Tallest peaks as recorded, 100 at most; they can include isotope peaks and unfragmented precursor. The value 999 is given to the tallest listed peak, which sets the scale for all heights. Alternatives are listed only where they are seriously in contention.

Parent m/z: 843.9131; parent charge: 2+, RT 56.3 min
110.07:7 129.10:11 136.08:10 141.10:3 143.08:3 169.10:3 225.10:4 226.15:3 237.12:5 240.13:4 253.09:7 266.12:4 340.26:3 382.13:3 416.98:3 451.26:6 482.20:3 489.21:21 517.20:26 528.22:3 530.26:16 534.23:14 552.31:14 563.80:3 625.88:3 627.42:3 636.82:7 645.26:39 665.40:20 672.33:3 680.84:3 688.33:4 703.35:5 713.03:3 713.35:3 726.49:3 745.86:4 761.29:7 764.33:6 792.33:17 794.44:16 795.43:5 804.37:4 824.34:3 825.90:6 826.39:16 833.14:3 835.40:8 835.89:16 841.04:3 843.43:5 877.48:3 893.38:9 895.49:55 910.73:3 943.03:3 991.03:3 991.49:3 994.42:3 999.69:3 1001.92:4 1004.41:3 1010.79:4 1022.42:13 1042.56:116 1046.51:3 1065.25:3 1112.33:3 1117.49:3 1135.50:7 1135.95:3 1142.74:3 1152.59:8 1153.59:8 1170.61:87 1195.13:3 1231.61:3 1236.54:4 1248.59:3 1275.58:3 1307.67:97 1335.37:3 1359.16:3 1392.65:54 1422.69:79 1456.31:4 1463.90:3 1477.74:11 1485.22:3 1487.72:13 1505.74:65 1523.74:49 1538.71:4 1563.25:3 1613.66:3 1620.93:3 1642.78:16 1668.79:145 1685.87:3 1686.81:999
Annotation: y3+ +RLY = 451.26, y4+ +T = 552.31, y5+ +L = 665.40, y6+ +E = 794.44, y7+ +T = 895.49, y8+ +F = 1042.56, y9+ +Q = 1170.61, y10+ +H = 1307.67, y11+ +D = 1422.69, y12+ +T = 1523.74, b4+ = 517.20, b5+ +Q = 645.26, b6+ +F = 792.33, b7+ +T = 893.38, b8+ +E = 1022.42, b9+ +L = 1135.50, b10+ +T = 1236.54, b11+ +R = 1392.65, b12+ +L = 1505.74, y7-H2O+ = 877.48, y11-NH3++ = 703.35, b8-H2O+ = 1004.41, b9-H2O+ = 1117.49, b12-H2O+ = 1487.72, a2+ = 237.12, a4+ = 489.21, a8+ = 994.42, a12+ = 1477.74, precursor-NH3++ = 835.40, precursor+ = 1686.81, internal-TDHQ = 482.20, internal-DHQF = 528.22, immonium H = 110.07, immonium Y = 136.08
Candidate: YTDHQFTELTRLY, probability 99%
Modified residues: none; Formula: C77H111N19O24; Error: +4.0 ppm; Share of listed intensity explained: 80%; Cleavages seen: 12 of 12; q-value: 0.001; From protein: Citrate synthase, mitochondrial (CS, O75390); Taxon: Homo sapiens; Order not shown by the fragments: none

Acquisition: The sample was obtained from Homo sapiens. Sample conditions: strain: C8166; material: T cell line cells; treatment: uninfected; extract: HLA class I-bound peptides (W6/32 immunoprecipitation). The peptides were not produced by a protease digestion step. Acquisition instrument: Orbitrap Fusion Lumos.